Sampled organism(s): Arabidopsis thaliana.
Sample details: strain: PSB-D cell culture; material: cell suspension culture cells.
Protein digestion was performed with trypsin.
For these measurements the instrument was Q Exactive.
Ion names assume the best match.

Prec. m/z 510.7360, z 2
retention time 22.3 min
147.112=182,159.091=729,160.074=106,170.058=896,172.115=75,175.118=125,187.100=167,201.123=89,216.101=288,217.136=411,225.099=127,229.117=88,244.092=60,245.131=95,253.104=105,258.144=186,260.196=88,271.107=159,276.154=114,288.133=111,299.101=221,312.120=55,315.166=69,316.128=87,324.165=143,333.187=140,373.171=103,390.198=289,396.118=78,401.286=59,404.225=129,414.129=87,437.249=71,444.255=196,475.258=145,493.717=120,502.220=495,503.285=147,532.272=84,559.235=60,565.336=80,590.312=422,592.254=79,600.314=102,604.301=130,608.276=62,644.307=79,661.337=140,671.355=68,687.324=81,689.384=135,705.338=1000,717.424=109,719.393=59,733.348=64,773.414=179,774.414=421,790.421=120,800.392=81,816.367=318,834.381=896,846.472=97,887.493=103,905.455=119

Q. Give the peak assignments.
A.
147.112  y1+
276.154  y2+
390.198  y3+
503.285  y4+
590.312  y5+
705.338  y6+
834.381  y7+
316.128  b2+
258.144  y2-H2O+
373.171  y3-NH3+
687.324  y6-H2O+
816.367  y7-H2O+
288.133  a2+
502.220  prec-NH3++
201.123  int. SL
244.092  int. NE
315.166  int. SLN
159.091  imm(W)

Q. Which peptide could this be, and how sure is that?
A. WEDSLNEK
Probability: 0.99
Likely interfering peptide: SHVIYAEEEAAGTR [z=3] - y1+ 175.118, b2+ 225.099, b3+ 324.165, y3+ 333.187, y4+ 404.225, b4+ 437.249, y5+ 475.258, b5+ 600.314, y6+ 604.301, y7+ 733.348, b7+ 800.392